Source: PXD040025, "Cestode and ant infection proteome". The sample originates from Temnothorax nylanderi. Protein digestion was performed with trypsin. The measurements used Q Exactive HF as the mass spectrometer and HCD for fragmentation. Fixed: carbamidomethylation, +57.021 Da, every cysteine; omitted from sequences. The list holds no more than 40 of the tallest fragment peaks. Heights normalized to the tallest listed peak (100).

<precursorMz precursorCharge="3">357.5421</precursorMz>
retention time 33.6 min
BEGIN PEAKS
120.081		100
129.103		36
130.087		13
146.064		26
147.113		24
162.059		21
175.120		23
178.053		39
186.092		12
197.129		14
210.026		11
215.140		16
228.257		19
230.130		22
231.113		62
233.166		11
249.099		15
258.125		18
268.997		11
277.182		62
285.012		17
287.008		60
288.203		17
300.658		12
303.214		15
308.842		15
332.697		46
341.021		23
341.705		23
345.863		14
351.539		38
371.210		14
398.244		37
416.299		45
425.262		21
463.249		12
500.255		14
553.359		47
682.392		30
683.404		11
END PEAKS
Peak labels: imm. F at 120.08, y1-H2O at 129.10, y1-NH3 at 130.09, y1 at 147.11, b2-H2O at 258.13, y4 2+ at 277.18, y2 at 303.21, y5-H2O 2+ at 332.70, y5 2+ at 341.71, prec-H2O 3+ at 351.54, b3-H2O at 371.21, y6 2+ at 398.24, y3 at 416.30, b4-H2O at 500.26, y4 at 553.36, y5 at 682.39
Best hit: QFLEHLRK
Probability: 99%
Formula: C49H79N15O12; Calculated monoisotopic mass: 1069.6033 Da; Mass error: +1.1 ppm; Backbone bonds with an ion: 6 of 7; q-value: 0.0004; Precursor neutral mass: 1069.604 Da; Order not fixed by the main ion series: Q1-F2